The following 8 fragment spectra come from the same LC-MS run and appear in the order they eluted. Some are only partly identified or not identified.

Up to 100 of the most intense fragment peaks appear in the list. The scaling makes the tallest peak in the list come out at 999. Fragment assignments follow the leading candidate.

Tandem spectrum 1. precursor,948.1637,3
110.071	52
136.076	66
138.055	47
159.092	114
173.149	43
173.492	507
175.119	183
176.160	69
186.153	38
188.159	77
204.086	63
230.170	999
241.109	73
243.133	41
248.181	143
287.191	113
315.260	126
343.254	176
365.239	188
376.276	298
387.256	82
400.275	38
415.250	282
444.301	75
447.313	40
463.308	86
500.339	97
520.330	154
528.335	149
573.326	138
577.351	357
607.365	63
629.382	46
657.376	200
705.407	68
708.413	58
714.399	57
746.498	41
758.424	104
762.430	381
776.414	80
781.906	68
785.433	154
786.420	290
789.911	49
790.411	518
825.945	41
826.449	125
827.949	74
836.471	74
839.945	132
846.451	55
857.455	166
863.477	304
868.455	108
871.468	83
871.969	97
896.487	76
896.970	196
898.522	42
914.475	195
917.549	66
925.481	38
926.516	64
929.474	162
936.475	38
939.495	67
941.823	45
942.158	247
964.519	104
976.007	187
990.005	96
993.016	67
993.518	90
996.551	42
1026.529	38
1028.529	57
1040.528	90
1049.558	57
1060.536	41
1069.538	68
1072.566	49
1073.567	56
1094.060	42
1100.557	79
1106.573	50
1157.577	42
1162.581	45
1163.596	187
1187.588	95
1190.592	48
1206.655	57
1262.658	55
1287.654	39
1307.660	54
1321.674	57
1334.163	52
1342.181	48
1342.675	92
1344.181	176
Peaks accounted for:
| m/z | ion |
|---|---|
| 175.119 | y1 |
| 1157.577 | y18++ |
| 415.250 | b2 |
| 528.335 | b3 |
| 657.376 | b4 |
| 925.481 | b6 |
| 776.414 | b11-H2O++ |
| 387.256 | a2 |
| 500.339 | a3 |
| 629.382 | a4 |
| 941.823 | precursor-H2O+++ |
| 942.158 | precursor-NH3+++ |
| 110.071 | imm. H |
| 159.092 | imm. W |
| 230.170 | intact tag |
Sequence: [TMT6plex]-QGIEMHLFRVETHRDLSTWTR selected as M+1
How sure: 65%

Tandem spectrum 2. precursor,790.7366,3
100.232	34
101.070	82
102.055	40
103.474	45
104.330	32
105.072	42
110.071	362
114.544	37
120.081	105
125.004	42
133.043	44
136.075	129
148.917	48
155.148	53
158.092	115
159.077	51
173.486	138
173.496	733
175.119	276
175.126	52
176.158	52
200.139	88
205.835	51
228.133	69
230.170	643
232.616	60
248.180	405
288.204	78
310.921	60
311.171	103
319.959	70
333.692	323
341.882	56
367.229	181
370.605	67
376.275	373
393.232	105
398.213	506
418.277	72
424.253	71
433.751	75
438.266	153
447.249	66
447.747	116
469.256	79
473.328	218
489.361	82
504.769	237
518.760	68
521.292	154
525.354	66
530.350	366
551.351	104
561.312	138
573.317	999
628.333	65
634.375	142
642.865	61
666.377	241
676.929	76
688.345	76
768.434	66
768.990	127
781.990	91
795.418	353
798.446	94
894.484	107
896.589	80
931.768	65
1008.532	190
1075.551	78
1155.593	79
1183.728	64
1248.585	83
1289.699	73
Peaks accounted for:
| m/z | ion |
|---|---|
| 175.119 | y1 |
| 288.204 | y2 |
| 573.317 | y5 |
| 688.345 | y6 |
| 367.229 | b1 |
| 438.266 | b2 |
| 551.351 | b3 |
| 666.377 | b4 |
| 333.692 | b4++ |
| 795.418 | b5 |
| 398.213 | b5++ |
| 894.484 | b6 |
| 447.747 | b6++ |
| 1008.532 | b7 |
| 504.769 | b7++ |
| 561.312 | b8++ |
| 158.092 | y1-NH3 |
| 159.077 | AS internal |
| 200.139 | NL-CO internal |
| 228.133 | NL internal |
| 101.070 | imm. Q |
| 102.055 | imm. E |
| 110.071 | imm. H |
| 133.043 | imm. C(cam) |
| 230.170 | intact tag |
Sequence: [TMT6plex]-HALDEVNLASC[Carbamidomethyl]QLDPMGLR selected as M+2
How sure: 95%
Modified residues: a TMT 6/10/11-plex tag on the N-terminus and carbamidomethylation on C11
Elemental formula: C97[13C]4H167N28[15N]O32S2
Order taken from the database: A9-L13, P15-G17

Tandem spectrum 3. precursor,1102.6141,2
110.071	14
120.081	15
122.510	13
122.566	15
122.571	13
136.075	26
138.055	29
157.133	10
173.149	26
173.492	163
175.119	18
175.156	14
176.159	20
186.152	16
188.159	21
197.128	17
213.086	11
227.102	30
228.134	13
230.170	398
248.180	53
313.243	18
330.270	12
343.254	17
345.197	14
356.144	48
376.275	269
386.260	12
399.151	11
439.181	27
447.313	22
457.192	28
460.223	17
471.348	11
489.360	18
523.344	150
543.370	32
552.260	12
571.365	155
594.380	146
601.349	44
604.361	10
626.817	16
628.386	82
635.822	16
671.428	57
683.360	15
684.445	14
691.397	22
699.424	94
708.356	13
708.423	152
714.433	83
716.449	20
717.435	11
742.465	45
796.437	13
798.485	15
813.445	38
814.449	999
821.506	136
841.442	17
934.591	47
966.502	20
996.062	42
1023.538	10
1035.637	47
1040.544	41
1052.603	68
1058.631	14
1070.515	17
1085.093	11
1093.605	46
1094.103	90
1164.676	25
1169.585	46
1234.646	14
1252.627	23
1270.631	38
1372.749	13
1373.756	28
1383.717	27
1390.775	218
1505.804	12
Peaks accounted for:
| m/z | ion |
|---|---|
| 376.275 | y1 |
| 523.344 | y2 |
| 594.380 | y3 |
| 708.423 | y4 |
| 821.506 | y5 |
| 934.591 | y6 |
| 1035.637 | y7 |
| 1164.676 | y8 |
| 1390.775 | y10 |
| 1505.804 | y11 |
| 343.254 | b1 |
| 571.365 | b2 |
| 628.386 | b3 |
| 699.424 | b4 |
| 814.449 | b5 |
| 1040.544 | b7 |
| 1169.585 | b8 |
| 1270.631 | b9 |
| 635.822 | b9++ |
| 1383.717 | b10 |
| 841.442 | b13++ |
| 691.397 | y4-NH3 |
| 1373.756 | y10-NH3 |
| 796.437 | b5-H2O |
| 1252.627 | b9-H2O |
| 626.817 | b9-H2O++ |
| 683.360 | b10-H2O++ |
| 543.370 | a2 |
| 671.428 | a4 |
| 1093.605 | precursor-H2O++ |
| 1094.103 | precursor-NH3++ |
| 213.086 | DP internal |
| 227.102 | PE internal |
| 228.134 | LN internal |
| 356.144 | PEE internal |
| 457.192 | PEET internal |
| 120.081 | imm. F |
| 230.170 | intact tag |
Sequence: [TMT6plex]-LK[Succinyl]GADPEETILNAFK[TMT6plex]
How sure: 90%
Modified residues: a TMT 6/10/11-plex tag on the N-terminus, succinylation on K2 and a TMT 6/10/11-plex tag on K15
Elemental formula: C94[13C]8H164N20[15N]2O31
Error: -0.2 ppm
Order taken from the database: P6-E7

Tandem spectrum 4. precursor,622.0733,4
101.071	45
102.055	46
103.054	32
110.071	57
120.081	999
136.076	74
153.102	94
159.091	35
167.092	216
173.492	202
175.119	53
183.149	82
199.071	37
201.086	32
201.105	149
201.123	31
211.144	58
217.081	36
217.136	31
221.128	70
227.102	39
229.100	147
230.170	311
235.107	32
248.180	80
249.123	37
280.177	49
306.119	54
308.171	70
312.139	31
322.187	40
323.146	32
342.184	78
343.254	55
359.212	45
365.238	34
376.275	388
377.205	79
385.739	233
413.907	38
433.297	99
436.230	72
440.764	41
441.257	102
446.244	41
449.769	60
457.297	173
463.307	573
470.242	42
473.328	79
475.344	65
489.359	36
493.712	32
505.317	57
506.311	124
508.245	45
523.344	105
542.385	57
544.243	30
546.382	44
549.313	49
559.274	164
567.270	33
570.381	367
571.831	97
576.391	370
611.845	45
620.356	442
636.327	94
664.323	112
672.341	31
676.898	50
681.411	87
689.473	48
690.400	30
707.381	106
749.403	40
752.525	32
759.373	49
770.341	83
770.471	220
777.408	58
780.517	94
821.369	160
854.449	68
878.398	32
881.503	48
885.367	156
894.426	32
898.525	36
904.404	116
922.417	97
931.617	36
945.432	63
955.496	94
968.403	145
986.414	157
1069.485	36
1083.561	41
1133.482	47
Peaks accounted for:
| m/z | ion |
|---|---|
| 376.275 | y1 |
| 463.307 | y2 |
| 576.391 | y3 |
| 770.471 | y4 |
| 385.739 | y4++ |
| 898.525 | y5 |
| 449.769 | y5++ |
| 506.311 | y6++ |
| 571.831 | y7++ |
| 620.356 | y8++ |
| 413.907 | y8+++ |
| 676.898 | y9++ |
| 377.205 | b1 |
| 508.245 | b2 |
| 770.341 | b4 |
| 885.367 | b5 |
| 986.414 | b6 |
| 1133.482 | b7 |
| 881.503 | y5-NH3 |
| 440.764 | y5-H2O++ |
| 441.257 | y5-NH3++ |
| 611.845 | y8-NH3++ |
| 559.274 | b3-CH4SO |
| 821.369 | b5-CH4SO |
| 922.417 | b6-CH4SO |
| 968.403 | b6-H2O |
| 1069.485 | b7-CH4SO |
| 183.149 | LP-CO internal |
| 199.071 | DT-H2O internal |
| 201.105 | PM-CO internal |
| 201.123 | IS internal |
| 211.144 | LP internal |
| 217.081 | DT internal |
| 221.128 | TF-CO internal |
| 229.100 | PM internal |
| 249.123 | TF internal |
| 280.177 | H[Carbamidomethyl]I-CO internal |
| 308.171 | H[Carbamidomethyl]I internal |
| 323.146 | QH[Carbamidomethyl] internal |
| 342.184 | LPM internal |
| 436.230 | LQH[Carbamidomethyl] internal |
| 470.242 | PMLQ internal |
| 549.313 | LQH[Carbamidomethyl]I internal |
| 567.270 | MLQH[Carbamidomethyl] internal |
| 664.323 | PMLQH[Carbamidomethyl] internal |
| 777.408 | PMLQH[Carbamidomethyl]I internal |
| 101.071 | imm. Q |
| 110.071 | imm. H |
| 120.081 | imm. F |
| 230.170 | intact tag |
Sequence: [TMT6plex]-M[Oxidation]MDFDTFLPMLQH[Carbamidomethyl]ISK[TMT6plex]
How sure: 65%
Other contenders: [TMT6plex]-MM[Oxidation]DFDTFLPMLQH[Carbamidomethyl]ISK[TMT6plex] (5%)

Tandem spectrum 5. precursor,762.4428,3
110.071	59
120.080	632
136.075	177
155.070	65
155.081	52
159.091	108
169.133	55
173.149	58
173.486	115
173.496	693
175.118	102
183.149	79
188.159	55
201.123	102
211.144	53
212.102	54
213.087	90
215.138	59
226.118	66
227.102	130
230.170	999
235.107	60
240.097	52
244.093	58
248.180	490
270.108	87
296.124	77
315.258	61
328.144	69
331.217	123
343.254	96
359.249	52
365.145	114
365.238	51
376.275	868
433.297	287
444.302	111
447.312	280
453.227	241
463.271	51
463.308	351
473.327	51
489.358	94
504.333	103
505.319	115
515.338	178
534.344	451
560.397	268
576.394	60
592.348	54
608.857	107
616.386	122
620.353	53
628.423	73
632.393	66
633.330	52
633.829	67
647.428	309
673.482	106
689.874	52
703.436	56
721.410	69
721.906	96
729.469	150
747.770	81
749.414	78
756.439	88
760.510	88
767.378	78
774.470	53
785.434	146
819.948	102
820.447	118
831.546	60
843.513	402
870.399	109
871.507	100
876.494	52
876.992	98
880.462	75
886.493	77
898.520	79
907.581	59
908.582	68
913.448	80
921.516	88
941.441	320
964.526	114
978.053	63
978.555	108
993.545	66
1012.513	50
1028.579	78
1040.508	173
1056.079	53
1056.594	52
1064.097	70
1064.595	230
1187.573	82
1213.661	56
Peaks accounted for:
| m/z | ion |
|---|---|
| 376.275 | y1 |
| 463.308 | y2 |
| 534.344 | y3 |
| 647.428 | y4 |
| 760.510 | y5 |
| 907.581 | y6 |
| 721.906 | y11++ |
| 921.516 | y15++ |
| 978.053 | y16++ |
| 331.217 | b1 |
| 444.302 | b2 |
| 515.338 | b3 |
| 616.386 | b4 |
| 729.469 | b5 |
| 843.513 | b6 |
| 359.249 | y1-NH3 |
| 876.992 | y14-H2O++ |
| 756.439 | precursor-H2O+++ |
| 120.080 | imm. F |
| 230.170 | intact tag |
| 908.582 | y6 M+1 |
| 978.555 | y16++ M+1 |
Sequence: [TMT6plex]-TLATLNPESSLFIIASK[TMT6plex] with a sodium ion in place of a proton (+21.982 Da); the site is not settled
How sure: 90%

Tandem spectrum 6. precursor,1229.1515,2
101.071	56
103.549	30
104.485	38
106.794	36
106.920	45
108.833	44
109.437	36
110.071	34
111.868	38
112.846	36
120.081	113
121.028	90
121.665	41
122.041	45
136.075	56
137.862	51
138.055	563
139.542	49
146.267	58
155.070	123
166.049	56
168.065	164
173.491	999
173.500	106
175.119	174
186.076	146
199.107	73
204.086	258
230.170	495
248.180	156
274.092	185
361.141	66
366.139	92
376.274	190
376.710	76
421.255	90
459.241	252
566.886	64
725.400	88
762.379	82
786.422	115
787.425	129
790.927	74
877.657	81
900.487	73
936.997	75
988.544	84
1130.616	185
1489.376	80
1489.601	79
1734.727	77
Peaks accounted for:
| m/z | ion |
|---|---|
| 175.119 | y1 |
| 421.255 | y3 |
| 762.379 | y6 |
| 988.544 | y8 |
| 459.241 | b2 |
| 786.422 | b5 |
| 120.081 | imm. F |
| 230.170 | intact tag |
| 787.425 | b5 M+1 |
Sequence: [TMT6plex]-NDVLDSLGVNPDLLPEDFVR selected as M+1
How sure: 75%

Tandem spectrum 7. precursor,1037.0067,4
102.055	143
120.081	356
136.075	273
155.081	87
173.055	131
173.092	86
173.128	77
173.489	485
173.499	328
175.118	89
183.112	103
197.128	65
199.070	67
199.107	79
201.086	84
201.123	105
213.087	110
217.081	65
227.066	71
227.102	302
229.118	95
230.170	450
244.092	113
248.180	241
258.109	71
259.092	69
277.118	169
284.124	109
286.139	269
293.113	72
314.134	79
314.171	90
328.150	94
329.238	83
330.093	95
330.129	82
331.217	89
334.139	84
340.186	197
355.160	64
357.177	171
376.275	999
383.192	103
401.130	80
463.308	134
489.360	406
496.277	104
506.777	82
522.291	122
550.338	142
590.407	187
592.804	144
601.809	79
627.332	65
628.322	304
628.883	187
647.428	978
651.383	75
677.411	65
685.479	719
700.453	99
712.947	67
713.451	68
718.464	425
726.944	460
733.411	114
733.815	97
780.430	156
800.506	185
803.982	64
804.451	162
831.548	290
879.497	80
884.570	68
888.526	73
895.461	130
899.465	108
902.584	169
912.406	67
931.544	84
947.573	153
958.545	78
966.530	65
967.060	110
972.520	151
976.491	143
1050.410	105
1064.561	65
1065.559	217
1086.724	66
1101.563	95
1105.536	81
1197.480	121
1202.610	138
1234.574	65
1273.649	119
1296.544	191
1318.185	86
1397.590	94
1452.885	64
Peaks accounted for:
| m/z | ion |
|---|---|
| 376.275 | y1 |
| 463.308 | y2 |
| 550.338 | y3 |
| 651.383 | y4 |
| 780.430 | y5 |
| 879.497 | y6 |
| 1065.559 | y8 |
| 976.491 | y16++ |
| 331.217 | b1 |
| 102.055 | imm. E |
| 136.075 | imm. Y |
| 230.170 | intact tag |
Sequence: [TMT6plex]-THTLTVMTEEQEDEGVYTC[Carbamidomethyl]VAINEVGEVETSSK[TMT6plex] selected as M+1
How sure: 90%
Modified residues: a TMT 6/10/11-plex tag on the N-terminus, carbamidomethylation on C19 and a TMT 6/10/11-plex tag on K33
Elemental formula: C169[13C]8H285N41[15N]2O66S2
Order taken from the database: H2-Y17, T18-V25, G26-E27

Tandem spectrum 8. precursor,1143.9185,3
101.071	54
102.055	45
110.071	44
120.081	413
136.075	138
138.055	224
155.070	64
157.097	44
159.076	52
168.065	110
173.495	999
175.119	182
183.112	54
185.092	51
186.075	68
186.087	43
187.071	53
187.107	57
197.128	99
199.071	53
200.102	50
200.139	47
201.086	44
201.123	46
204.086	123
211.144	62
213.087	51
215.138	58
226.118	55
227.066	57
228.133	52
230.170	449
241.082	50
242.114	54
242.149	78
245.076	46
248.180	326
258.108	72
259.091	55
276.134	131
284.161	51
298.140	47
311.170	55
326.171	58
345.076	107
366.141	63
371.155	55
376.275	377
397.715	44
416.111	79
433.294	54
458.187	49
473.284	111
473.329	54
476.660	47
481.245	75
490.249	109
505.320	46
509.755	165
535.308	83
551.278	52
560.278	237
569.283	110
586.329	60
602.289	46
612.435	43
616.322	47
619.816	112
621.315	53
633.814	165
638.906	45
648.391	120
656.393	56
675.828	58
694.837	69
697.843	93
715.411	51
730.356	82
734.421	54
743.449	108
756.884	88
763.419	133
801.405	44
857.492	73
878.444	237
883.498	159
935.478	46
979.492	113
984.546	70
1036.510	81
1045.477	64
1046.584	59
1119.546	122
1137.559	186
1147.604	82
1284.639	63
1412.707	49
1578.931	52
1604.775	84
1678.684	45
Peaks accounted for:
| m/z | ion |
|---|---|
| 175.119 | y1 |
| 473.284 | y4 |
| 715.411 | y6 |
| 883.498 | y8 |
| 984.546 | y9 |
| 1147.604 | y10 |
| 1604.775 | y15 |
| 535.308 | b3 |
| 648.391 | b4 |
| 763.419 | b5 |
| 878.444 | b6 |
| 979.492 | b7 |
| 1036.510 | b8 |
| 1137.559 | b9 |
| 1284.639 | b10 |
| 1119.546 | b9-H2O |
| 242.114 | PSG internal |
| 284.161 | VPS internal |
| 458.187 | PSGTD internal |
| 101.071 | imm. Q |
| 102.055 | imm. E |
| 120.081 | imm. F |
| 136.075 | imm. Y |
| 230.170 | intact tag |
Sequence: [TMT6plex]-SFAIDDTGTFQVITVPSGTDYTPALEGLQR selected as M+1
How sure: 98%
Modified residues: a TMT 6/10/11-plex tag on the N-terminus
Elemental formula: C150[13C]4H239N36[15N]O51
Species: Sus scrofa
Order taken from the database: S1-A3, Q11-V15, P16-D20, P23-A24, L25-E26, G27-Q29

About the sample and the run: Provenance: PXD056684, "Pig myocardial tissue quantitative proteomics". The sample was sourced from Sus scrofa domesticus. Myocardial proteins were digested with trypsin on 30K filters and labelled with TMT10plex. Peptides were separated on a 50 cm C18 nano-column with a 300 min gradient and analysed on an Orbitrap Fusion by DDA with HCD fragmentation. Sample details: strain: Large White; material: myocardial tissue. Digestion: trypsin. Precursors were fragmented using HCD; instrument: Orbitrap Fusion.